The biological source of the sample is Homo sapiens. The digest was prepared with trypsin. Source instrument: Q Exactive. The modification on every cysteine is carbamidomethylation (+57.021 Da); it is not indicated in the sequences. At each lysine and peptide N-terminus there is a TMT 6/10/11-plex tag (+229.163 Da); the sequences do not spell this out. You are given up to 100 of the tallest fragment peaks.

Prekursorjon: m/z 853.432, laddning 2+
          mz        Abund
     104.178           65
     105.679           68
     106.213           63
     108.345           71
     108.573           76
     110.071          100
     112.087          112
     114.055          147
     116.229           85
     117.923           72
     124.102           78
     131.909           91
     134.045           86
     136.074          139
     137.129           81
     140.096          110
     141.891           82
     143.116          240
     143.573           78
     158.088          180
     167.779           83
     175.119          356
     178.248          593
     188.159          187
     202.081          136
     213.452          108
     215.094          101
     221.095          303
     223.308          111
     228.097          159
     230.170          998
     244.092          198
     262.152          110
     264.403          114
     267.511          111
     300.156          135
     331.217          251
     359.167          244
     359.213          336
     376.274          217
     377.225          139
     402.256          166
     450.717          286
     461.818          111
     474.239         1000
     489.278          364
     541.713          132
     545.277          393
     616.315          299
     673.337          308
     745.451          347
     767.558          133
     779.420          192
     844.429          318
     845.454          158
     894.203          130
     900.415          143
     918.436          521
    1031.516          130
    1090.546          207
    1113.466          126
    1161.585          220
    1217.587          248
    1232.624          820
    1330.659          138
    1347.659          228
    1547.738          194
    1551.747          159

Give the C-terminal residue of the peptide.
Arginine (R)

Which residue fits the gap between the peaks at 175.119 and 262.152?
Difference 87.033, in line with serine (S) (residue mass 87.032).

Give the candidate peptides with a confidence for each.
- EDAAGTSGLGELNSR | very high

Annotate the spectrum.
[(112.087, "immonium R-NH3"), (175.119, "y1"), (202.081, "int. NS"), (230.170, "cleaved tag"), (262.152, "y2"), (300.156, "int. LGE"), (331.217, "a1"), (359.167, "y3-NH3"), (359.213, "b1"), (474.239, "b2"), (489.278, "y4"), (545.277, "b3"), (616.315, "b4"), (673.337, "b5"), (844.429, "parent-H2O++"), (845.454, "y8"), (900.415, "b8-H2O"), (918.436, "b8"), (1031.516, "b9"), (1090.546, "y11"), (1161.585, "y12"), (1217.587, "b11"), (1232.624, "y13"), (1330.659, "b12"), (1347.659, "y14")]

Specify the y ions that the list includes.
y1, y2, y4, y8, y11, y12, y13 and y14.